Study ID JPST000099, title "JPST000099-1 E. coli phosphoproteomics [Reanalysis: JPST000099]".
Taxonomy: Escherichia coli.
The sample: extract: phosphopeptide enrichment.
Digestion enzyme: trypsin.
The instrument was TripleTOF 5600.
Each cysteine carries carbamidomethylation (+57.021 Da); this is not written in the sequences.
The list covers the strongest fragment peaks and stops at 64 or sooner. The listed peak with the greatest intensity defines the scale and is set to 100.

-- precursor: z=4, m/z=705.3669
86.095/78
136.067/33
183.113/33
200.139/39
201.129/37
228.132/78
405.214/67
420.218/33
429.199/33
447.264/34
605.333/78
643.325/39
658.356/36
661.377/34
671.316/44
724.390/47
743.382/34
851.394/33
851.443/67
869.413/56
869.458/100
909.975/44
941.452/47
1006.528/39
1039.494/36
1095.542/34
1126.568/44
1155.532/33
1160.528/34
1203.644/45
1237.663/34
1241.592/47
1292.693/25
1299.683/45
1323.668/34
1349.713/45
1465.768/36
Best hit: QVPQAQHISLTNFLDSGLYTSLTER (prob. 90%)
Precursor error: +3.1 ppm | Matched intensity: 36% | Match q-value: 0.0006 | From protein: PTS system mannitol-specific EIICBA component (mtlA, P00550) | Organism: Escherichia coli | Measured neutral mass: 2817.438 Da
Labelled peaks:
86.095/78 [immonium L/I]
136.067/33 [none]
183.113/33 [none]
200.139/39 [a2]
201.129/37 [none]
228.132/78 [b2]
405.214/67 [y3]
420.218/33 [none]
429.199/33 [none]
447.264/34 [none]
605.333/78 [y5]
643.325/39 [none]
658.356/36 [none]
661.377/34 [none]
671.316/44 [none]
724.390/47 [none]
743.382/34 [none]
851.394/33 [none]
851.443/67 [none]
869.413/56 [none]
869.458/100 [none]
909.975/44 [b17-H2O²⁺]
941.452/47 [none]
1006.528/39 [y18-H2O²⁺]
1039.494/36 [none]
1095.542/34 [none]
1126.568/44 [y10]
1155.532/33 [none]
1160.528/34 [none]
1203.644/45 [b11]
1237.663/34 [none]
1241.592/47 [y11]
1292.693/25 [none]
1299.683/45 [b12-H2O]
1323.668/34 [none]
1349.713/45 [none]
1465.768/36 [none]